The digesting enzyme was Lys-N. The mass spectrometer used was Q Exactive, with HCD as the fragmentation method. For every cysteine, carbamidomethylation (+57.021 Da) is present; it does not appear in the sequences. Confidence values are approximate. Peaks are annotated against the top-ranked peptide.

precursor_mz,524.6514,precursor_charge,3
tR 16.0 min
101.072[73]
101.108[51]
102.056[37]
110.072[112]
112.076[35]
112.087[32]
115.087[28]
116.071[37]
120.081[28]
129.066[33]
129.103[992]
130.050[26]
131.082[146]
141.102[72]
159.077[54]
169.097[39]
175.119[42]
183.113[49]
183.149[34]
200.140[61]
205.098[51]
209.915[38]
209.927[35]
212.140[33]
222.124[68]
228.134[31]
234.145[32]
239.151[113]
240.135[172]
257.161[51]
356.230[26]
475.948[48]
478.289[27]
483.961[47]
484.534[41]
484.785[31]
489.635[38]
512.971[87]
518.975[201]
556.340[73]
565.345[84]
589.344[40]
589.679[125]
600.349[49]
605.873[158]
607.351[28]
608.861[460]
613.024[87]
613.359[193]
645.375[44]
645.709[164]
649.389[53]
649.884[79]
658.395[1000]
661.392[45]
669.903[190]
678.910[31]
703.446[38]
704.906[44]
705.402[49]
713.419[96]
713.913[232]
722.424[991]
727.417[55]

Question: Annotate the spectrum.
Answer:
| m/z | ion |
|---|---|
| 101.072 | immonium Q |
| 101.108 | a1 |
| 112.087 | immonium R-17 |
| 120.081 | b2-18^2+ |
| 200.140 | int(QV-28) |
| 228.134 | int(QV) |
| 234.145 | y2 |
| 239.151 | b2-18 |
| 240.135 | b2-17 |
| 257.161 | b2 |
| 356.230 | b3 |
| 484.785 | b9^2+ |
| 518.975 | prec-17^3+ |
| 556.340 | y10-18^2+ |
| 565.345 | y10^2+ |
| 600.349 | y11-17^2+ |
| 608.861 | y11^2+ |
| 649.389 | y12-18^2+ |
| 649.884 | y12-17^2+ |
| 658.395 | y12^2+ |
| 661.392 | b12-17^2+ |
| 669.903 | b12^2+ |
| 703.446 | y6 |
| 713.419 | y13-18^2+ |
| 713.913 | y13-17^2+ |
| 722.424 | y13^2+ |

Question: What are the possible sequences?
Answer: KQVSGVNRVTIRKS
Certainty: near certain, 99%

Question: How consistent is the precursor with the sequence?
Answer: theoretical_mz=524.6495; error=+3.6 ppm.

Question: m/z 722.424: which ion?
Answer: Peak at m/z 722.424, assigned y13^2+: the last 13 residues (QVSGVNRVTIRKS), charge 2+.

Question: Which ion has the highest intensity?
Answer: The m/z 658.395 peak is y12^2+, meaning the last 12 residues (VSGVNRVTIRKS), charge 2+.

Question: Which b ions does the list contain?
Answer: b2, b3, b9 and b12.